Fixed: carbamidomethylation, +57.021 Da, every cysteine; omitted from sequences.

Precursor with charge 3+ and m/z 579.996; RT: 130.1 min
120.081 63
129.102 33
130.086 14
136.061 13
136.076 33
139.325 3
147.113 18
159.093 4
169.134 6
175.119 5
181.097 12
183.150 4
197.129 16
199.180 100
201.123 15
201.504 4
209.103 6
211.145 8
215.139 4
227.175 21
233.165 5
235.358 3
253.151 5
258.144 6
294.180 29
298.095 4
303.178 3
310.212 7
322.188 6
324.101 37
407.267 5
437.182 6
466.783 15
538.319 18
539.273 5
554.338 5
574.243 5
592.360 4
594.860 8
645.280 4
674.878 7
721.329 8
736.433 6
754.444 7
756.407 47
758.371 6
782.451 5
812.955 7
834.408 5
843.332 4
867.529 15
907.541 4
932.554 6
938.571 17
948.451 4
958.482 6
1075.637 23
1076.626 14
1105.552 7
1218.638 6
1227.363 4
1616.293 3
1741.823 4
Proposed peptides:
#1 LIYCIHALSLFLFK: 99%
PTMs: only the fixed ones
Chemical formula: C86H132N18O18S
Monoisotopic mass: 1736.9688 Da
Explained intensity: 71%
Bonds covered: 12 of 13
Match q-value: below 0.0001
Measured neutral mass: 1736.966 Da
Residues the ladder does not order: S9-L10
Peak annotations:
120.08: imm. F
129.10: y1-H2O
130.09: y1-NH3
136.08: imm. Y
147.11: y1
199.18: a2
201.12: internal LS
209.10: internal HA
227.18: b2
294.18: y2
322.19: internal IHA
324.10: internal YC
407.27: y3
437.18: internal IYC
538.32: y9²⁺
554.34: y4
574.24: internal YCIH
594.86: y10²⁺
674.88: y11²⁺
736.43: y6-H2O
754.44: y6
756.41: y12²⁺
812.96: y13²⁺
867.53: y7
938.57: y8
1075.64: y9

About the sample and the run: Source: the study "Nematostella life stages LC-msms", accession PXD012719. This one is from Nematostella vectensis. Cleavage enzyme: trypsin. Setup: Q Exactive, HCD.